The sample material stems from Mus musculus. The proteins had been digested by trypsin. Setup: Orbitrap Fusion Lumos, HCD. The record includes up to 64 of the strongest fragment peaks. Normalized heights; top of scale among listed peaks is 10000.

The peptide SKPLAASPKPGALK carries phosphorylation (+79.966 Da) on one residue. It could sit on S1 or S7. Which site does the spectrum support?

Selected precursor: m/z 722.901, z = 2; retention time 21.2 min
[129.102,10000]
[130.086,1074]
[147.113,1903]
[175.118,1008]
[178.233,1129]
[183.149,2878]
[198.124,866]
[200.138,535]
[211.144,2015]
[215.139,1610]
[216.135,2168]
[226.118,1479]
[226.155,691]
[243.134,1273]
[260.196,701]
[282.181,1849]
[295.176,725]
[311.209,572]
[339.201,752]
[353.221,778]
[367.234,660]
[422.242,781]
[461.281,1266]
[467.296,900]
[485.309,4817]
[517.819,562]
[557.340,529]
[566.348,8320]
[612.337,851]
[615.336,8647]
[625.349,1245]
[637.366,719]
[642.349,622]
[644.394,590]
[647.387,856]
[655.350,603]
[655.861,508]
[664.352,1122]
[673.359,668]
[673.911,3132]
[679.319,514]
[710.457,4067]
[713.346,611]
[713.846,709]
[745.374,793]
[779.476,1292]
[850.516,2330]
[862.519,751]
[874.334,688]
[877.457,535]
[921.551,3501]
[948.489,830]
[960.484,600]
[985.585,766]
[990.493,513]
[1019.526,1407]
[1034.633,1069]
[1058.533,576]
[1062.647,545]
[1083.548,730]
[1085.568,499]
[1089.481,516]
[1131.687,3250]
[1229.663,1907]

b2 at 216.135, y12^2+ at 615.336 and y12 at 1229.663: consistent with S7, not with S1. S7 is the site: SKPLAAS[Phospho]PKPGALK.

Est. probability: 0.99
Peak identities: y1 147.113, y2 260.196, y5 485.309, y7 710.457, y8 877.457, y9 948.489, y10 1019.526, y12 1229.663, y12^2+ 615.336, b2 216.135, b9 960.484, y1-H2O 129.102, y1-NH3 130.086, y8-H3PO4 779.476, y9-H3PO4 850.516, y10-H3PO4 921.551, y10-H3PO4^2+ 461.281, y11-H3PO4 1034.633, y11-H3PO4^2+ 517.819, y12-H3PO4 1131.687, y12-H3PO4^2+ 566.348, b2-H2O 198.124, b3-H2O 295.176, b7-H3PO4 637.366, b9-H3PO4 862.519, precursor-H3PO4^2+ 673.911, int. PL-CO 183.149, int. PL 211.144, int. PGA 226.118, int. KP 226.155, int. PLA 282.181, int. PGAL 339.201